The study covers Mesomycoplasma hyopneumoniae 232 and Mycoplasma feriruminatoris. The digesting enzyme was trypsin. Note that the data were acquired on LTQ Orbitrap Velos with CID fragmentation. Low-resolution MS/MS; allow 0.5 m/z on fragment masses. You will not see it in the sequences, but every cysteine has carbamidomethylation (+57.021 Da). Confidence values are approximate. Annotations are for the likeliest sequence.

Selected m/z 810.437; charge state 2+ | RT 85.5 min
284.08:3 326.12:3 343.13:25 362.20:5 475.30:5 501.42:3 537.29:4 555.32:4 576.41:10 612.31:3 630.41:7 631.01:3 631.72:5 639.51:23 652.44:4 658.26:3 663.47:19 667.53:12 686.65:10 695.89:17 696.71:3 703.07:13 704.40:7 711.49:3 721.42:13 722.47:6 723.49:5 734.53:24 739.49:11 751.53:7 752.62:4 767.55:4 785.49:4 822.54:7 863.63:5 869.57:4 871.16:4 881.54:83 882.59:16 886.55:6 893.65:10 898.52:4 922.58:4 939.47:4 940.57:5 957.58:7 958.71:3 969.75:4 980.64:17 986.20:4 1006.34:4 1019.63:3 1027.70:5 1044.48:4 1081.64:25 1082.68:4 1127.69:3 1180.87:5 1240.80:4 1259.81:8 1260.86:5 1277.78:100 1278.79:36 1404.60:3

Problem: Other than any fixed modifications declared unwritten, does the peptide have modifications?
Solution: The answer is no.

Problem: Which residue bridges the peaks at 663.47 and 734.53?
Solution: It works out to 71.06, which fits alanine (A) (residue mass 71.04).

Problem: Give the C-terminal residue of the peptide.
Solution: That is lysine (K).

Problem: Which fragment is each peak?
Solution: [(1277.78, "y12"), (881.54, "y8"), (1278.79, "y12 isotope"), (1081.64, "y10"), (343.13, "b3"), (734.53, "y7"), (639.51, "y12^2"), (663.47, "y6"), (695.89, "y13^2"), (980.64, "y9"), (882.59, "y8 isotope"), (721.42, "b7-18"), (739.49, "b7"), (576.41, "y5"), (1259.81, "y12-18"), (957.58, "b9"), (886.55, "b8"), (1180.87, "y11"), (475.30, "y4"), (362.20, "y3"), (1027.70, "b10-17"), (863.63, "y8-18"), (940.57, "b9-17"), (1260.86, "y12-18 isotope"), (1240.80, "b12-18"), (1082.68, "y10 isotope"), (1044.48, "b10"), (939.47, "b9-18"), (869.57, "b8-17"), (326.12, "b3-17"), (711.49, "a7"), (612.31, "a6"), (958.71, "b9 isotope"), (1127.69, "b11-18")]

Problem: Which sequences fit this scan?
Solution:
1. NDLPVTVFASTINTK - secure, 99%

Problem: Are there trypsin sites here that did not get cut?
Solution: Missed sites: 0.

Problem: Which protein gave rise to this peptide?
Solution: Lppt protein (mhp384, Q600S0, Mesomycoplasma hyopneumoniae), residues 461 to 475.

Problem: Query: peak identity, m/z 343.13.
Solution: The m/z 343.13 peak is b3, meaning the first 3 residues (NDL), charge 1+.